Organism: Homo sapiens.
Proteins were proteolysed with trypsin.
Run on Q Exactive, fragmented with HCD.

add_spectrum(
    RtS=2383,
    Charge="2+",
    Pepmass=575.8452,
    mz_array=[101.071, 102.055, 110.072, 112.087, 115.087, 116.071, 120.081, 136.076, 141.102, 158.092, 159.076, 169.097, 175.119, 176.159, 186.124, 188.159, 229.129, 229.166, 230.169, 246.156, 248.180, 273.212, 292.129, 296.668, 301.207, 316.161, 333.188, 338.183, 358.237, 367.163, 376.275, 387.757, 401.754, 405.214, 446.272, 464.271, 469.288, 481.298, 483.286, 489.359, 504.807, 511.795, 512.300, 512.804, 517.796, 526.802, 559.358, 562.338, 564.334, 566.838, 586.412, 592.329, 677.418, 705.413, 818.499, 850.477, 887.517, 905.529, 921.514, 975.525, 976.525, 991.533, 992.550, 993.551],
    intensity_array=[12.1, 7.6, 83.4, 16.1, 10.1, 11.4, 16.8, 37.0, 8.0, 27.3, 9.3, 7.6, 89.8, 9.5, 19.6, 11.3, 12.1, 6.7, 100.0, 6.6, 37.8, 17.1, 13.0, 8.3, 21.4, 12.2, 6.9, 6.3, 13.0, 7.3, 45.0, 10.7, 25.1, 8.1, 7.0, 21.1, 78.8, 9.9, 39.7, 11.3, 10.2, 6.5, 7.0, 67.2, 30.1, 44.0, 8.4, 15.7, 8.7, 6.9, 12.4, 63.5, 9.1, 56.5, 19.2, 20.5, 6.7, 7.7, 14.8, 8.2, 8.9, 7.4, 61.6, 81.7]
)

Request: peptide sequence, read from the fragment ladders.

Precursor m/z = 575.8452, charge = 2+, neutral mass = 1149.676 Da.

The y ladder begins at 19.018 (water plus a proton) and is read from the C-terminus:
y1 175.119: +156.101 = R
y2 246.156: +71.037 = A
y3 333.188: +87.032 = S
y4 446.272: +113.084 = L/I
y5 559.358: +113.086 = L/I
y7 850.477: +291.119 = perhaps Q + Y (order unknown)
Last y -> MH+ (whole peptide): 300.21 = A with the terminal +229.16

b ladder from the N-terminus, baseline proton = 1.007:
b1 301.207: +300.200 = A with the terminal +229.16
b2 464.271: +163.064 = Y
b3 592.329: +128.058 = Q
b4 705.413: +113.084 = L/I
b5 818.499: +113.086 = L/I
b6 905.529: +87.030 = S
How far from the last b ion to MH+ minus water? 227.14 = perhaps A + R, or L/I + N, or Q + V (order unknown)

Peptide: [TMT6plex]-AYQLLSAR | calculated mass: 1149.671 Da. The ladders do not distinguish L from I.

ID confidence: very high
Fragment annotation: {"immonium Q": 101.071, "immonium R-NH3": 112.087, "immonium Y": 136.076, "y(1)-NH3+": 158.092, "y(1)+": 175.119, "y(2)-NH3+": 229.129, "cleaved tag": 230.169, "y(2)+": 246.156, "a(1)+": 273.212, "b(1)+": 301.207, "y(3)-NH3+": 316.161, "y(3)+": 333.188, "int(YQL)": 405.214, "y(4)+": 446.272, "b(2)+": 464.271, "y(5)+": 559.358, "a(3)+": 564.334, "p-H2O++": 566.838, "b(3)+": 592.329, "a(4)+": 677.418, "b(4)+": 705.413, "b(5)+": 818.499, "y(7)+": 850.477, "b(6)-H2O+": 887.517, "b(6)+": 905.529}